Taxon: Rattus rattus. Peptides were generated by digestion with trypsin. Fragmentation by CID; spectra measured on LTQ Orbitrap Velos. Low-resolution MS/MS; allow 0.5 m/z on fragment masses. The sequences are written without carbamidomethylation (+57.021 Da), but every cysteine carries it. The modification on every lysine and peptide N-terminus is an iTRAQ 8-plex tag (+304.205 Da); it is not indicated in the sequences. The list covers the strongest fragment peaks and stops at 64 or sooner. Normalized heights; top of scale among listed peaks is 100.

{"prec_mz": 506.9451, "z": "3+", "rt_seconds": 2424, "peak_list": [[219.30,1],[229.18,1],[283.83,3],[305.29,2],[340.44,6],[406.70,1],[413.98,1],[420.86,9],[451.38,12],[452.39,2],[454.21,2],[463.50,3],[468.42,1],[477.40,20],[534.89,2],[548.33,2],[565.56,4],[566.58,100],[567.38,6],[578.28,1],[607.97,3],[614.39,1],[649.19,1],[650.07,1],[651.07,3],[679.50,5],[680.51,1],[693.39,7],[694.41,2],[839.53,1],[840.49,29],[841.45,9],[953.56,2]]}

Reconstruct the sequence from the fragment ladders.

Precursor m/z 506.9451 at 3+ works out to 1517.813 Da neutral mass.

Start at 19.018 (water plus a proton) and follow the y series from the C-terminus:
y1 451.38: +432.36 = K(+304.21)
y2 566.58: +115.20 = D
y3 679.50: +112.92 = L/I
From the last y ion up to MH+: 839.32 = residues not identified by this step

The b ladder begins at 1.007 (a proton) and is read from the N-terminus:
b2 463.50: +462.49 = a gap (could be A + S, or G + T, after taking off the terminal +304.21, in either order)
b4 693.39: +229.89 = a gap (could be D + D, or E + T, or M + V, in either order)
b5 840.49: +147.10 = F
b6 953.56: +113.07 = L/I
From the final b ion to the whole peptide (MH+ minus water): 547.25 = a gap (could be D + K(+304.21), in either order)

Result: [462.49 Da][229.89 Da]FLDK, incomplete where a mass is shown. Leu and Ile weigh the same, so both are written L.

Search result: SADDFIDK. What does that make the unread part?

462.49: [iTRAQ8plex]-SA, 462.275 by calculation
229.89: DD, 230.054 by calculation
The whole peptide comes to 1517.819 Da, against 1517.813 measured.

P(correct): 0.99
Matched peaks: 283.83: y2^2 | 340.44: y3^2 | 420.86: b5^2 | 451.38: y1 | 452.39: y1 M+1 | 463.50: b2 | 477.40: b6^2 | 566.58: y2 | 567.38: y2 M+1 | 679.50: y3 | 680.51: y3 M+1 | 693.39: b4 | 694.41: b4 M+1 | 840.49: b5 | 841.45: b5 M+1 | 953.56: b6